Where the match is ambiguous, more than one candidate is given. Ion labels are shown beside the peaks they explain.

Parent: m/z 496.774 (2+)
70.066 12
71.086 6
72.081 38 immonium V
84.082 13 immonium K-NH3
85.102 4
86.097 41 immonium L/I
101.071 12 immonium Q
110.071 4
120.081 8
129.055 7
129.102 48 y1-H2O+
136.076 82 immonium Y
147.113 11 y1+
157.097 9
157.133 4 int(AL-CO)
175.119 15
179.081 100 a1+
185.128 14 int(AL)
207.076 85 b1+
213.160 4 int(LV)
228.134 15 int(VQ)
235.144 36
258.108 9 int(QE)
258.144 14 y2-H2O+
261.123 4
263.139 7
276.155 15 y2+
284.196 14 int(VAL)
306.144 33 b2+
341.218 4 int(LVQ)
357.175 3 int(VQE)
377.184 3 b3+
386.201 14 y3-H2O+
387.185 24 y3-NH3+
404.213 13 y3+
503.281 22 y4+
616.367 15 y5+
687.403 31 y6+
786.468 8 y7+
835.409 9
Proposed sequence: (carb)-YVALVQEK, probability 98%
Modifications: carbamylation on the N-terminus
Calculated mass: 991.5338 Da
Share of listed intensity explained: 85%
Stretches of unproven order: none

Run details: Organism: Homo sapiens. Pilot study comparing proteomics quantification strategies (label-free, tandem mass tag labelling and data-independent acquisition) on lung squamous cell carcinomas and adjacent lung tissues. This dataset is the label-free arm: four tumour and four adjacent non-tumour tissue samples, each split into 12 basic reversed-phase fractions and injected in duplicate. Experimental condition: material: lung tissue; clinical group: lung squamous cell carcinoma tumor; method: label-free LC-MS/MS, Q Exactive, basic reversed-phase fractionation; fraction: bRPLC fraction 09. Digestion was done with trypsin. Acquired with HCD fragmentation.